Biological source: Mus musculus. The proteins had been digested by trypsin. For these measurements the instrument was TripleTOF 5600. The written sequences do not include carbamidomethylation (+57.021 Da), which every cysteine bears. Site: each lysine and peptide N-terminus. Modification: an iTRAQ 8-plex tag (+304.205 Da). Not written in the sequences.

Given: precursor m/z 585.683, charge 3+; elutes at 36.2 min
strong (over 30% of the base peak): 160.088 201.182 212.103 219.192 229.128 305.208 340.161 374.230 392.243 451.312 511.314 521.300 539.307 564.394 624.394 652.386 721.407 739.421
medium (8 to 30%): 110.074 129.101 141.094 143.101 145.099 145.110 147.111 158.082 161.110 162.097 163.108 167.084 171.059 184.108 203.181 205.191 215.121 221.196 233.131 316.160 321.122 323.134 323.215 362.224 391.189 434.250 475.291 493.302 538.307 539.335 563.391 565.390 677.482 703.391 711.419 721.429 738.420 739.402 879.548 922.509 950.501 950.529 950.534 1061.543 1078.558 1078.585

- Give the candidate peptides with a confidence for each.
  1) SFLSPNQILK [0.90]

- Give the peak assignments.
  451.312 (y1), 564.394 (y2), 677.482 (y3), 392.243 (b1), 539.307 (b2), 652.386 (b3), 739.421 (b4), 950.529 (b6), 1078.585 (b7), 521.300 (b2-18), 721.429 (b4-18), 1061.543 (b7-17), 511.314 (a2), 624.394 (a3), 305.208 (whole tag)